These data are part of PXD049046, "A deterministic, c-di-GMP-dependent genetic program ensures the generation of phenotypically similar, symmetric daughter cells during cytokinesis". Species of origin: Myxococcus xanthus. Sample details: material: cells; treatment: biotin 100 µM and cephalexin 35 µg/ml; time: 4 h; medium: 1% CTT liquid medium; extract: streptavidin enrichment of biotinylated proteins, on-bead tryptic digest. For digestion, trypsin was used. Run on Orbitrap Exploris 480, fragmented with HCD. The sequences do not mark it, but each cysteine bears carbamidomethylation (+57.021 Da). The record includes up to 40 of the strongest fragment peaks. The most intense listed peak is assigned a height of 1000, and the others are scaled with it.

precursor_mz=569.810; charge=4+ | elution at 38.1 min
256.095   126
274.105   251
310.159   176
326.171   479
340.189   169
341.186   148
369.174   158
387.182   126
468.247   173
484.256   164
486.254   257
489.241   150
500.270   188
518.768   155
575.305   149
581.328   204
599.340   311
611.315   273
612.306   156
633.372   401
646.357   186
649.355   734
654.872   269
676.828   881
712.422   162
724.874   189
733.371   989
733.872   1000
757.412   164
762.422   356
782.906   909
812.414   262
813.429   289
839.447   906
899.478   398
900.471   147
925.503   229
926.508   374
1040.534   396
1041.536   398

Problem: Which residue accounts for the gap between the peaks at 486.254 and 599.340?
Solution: Observed difference: 113.086. Matching residue: leucine or isoleucine (L/I). Residue mass: 113.084.

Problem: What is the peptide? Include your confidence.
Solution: IVGDTILVLMNAHHEPITFR (confidence 0.99)

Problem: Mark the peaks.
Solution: 633.372: y5 | 899.478: y7 | 518.768: y8^2 | 611.315: y10^2 | 676.828: y11^2 | 733.371: y12^2 | 782.906: y13^2 | 839.447: y14^2 | 486.254: b5 | 599.340: b6 | 712.422: b7 | 468.247: b5-H2O | 581.328: b6-H2O | 813.429: b15-H2O^2 | 256.095: int(GDT-H2O) | 274.105: int(GDT) | 340.189: int(EPI) | 733.872: y12^2 iso1

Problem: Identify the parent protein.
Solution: Glycogen debranching enzyme GlgX (glgX, Q1DC37), residues 645 to 664.